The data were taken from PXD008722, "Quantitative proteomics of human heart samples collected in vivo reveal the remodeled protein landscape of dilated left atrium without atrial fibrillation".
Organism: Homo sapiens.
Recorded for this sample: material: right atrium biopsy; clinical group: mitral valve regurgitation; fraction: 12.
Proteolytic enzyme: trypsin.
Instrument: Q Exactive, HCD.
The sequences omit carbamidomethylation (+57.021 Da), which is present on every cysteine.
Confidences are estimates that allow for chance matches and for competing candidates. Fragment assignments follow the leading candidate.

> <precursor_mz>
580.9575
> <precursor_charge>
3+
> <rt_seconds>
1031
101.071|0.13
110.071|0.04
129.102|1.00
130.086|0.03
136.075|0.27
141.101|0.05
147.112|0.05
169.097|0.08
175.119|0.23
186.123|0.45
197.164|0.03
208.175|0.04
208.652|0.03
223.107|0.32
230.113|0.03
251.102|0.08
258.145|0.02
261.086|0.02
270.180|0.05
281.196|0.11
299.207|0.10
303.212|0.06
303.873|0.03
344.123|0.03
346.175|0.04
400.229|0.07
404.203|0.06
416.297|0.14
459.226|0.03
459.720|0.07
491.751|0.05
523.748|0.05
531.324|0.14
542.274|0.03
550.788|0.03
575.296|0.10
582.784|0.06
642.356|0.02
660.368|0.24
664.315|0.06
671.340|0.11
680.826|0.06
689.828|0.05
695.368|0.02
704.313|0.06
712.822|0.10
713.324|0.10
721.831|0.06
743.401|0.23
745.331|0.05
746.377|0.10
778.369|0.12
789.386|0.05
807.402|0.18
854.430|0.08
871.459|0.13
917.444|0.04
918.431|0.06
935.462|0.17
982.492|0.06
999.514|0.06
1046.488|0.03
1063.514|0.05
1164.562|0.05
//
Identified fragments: 175.12 y1, 303.21 y2, 416.30 y3, 208.65 y3++, 531.32 y4, 660.37 y5, 807.40 y6, 404.20 y6++, 935.46 y7, 1063.51 y8, 1164.56 y9, 582.78 y9++, 664.32 y10++, 721.83 y11++, 778.37 y12++, 186.12 b2, 299.21 b3, 642.36 y5-H2O, 743.40 y6-CH4SO, 871.46 y7-CH4SO, 918.43 y7-NH3, 459.72 y7-NH3++, 999.51 y8-CH4SO, 1046.49 y8-NH3, 523.75 y8-NH3++, 550.79 y9-CH4SO++, 689.83 y11-CH4SO++, 712.82 y11-H2O++, 713.32 y11-NH3++, 746.38 y12-CH4SO++, 169.10 b2-NH3, 281.20 b3-H2O, 141.10 b3-H2O++, 917.44 b8-NH3, 459.23 b8-NH3++, 230.11 TQ internal, 101.07 imm. Q, 136.08 imm. Y
Peptide: GKLS[Formyl]YTQQM[Oxidation]EDLKR
Confidence: 90%
Molecular formula: C73H121N21O26S; Mass error: -0.3 ppm; Explained intensity: 61%; Protein match: Myosin-6 (MYH6, P13533); Residues: 1306-1319; Organism: Homo sapiens